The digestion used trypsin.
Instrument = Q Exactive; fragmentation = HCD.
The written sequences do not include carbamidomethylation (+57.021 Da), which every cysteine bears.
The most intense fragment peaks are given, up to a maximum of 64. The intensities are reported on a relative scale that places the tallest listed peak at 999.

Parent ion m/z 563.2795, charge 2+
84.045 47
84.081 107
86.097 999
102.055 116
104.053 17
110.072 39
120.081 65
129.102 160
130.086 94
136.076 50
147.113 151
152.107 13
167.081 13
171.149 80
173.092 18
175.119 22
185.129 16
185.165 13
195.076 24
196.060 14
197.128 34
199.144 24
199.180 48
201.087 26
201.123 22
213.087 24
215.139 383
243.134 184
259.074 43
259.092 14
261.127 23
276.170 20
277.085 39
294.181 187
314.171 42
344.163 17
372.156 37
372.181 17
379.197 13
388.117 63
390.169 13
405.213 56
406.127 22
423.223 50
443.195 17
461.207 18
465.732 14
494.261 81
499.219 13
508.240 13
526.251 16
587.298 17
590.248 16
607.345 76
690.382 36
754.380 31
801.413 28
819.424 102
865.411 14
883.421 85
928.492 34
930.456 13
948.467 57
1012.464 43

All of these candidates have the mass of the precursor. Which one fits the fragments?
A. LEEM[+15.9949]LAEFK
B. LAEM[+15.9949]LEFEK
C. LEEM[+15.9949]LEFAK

Answer: A
b and y ions matched to peaks: 10 for A, 6 for B and 8 for C.

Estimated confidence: 99%
Peak identities:
84.045: immonium E-H2O
84.081: immonium K-NH3
86.097: immonium L/I
102.055: immonium E
104.053: immonium M
120.081: immonium F
129.102: y1-H2O
130.086: y1-NH3
147.113: y1
173.092: internal AE-CO
185.129: internal LA
201.087: internal AE
215.139: a2
243.134: b2
259.074: internal EM[+15.9949]-H2O
259.092: internal EE
261.127: internal M[+15.9949]L
276.170: y2-H2O
277.085: internal EM[+15.9949]
294.181: y2
314.171: internal LAE
372.156: internal EM[+15.9949]L-H2O
372.181: b3
388.117: internal EEM[+15.9949]-H2O
390.169: internal EM[+15.9949]L
405.213: y3-H2O
406.127: internal EEM[+15.9949]
423.223: y3
461.207: internal EM[+15.9949]LA
494.261: y4
607.345: y5
690.382: y6-CH4SO
754.380: y6
819.424: y7-CH4SO
865.411: y7-H2O
883.421: y7
948.467: y8-CH4SO
1012.464: y8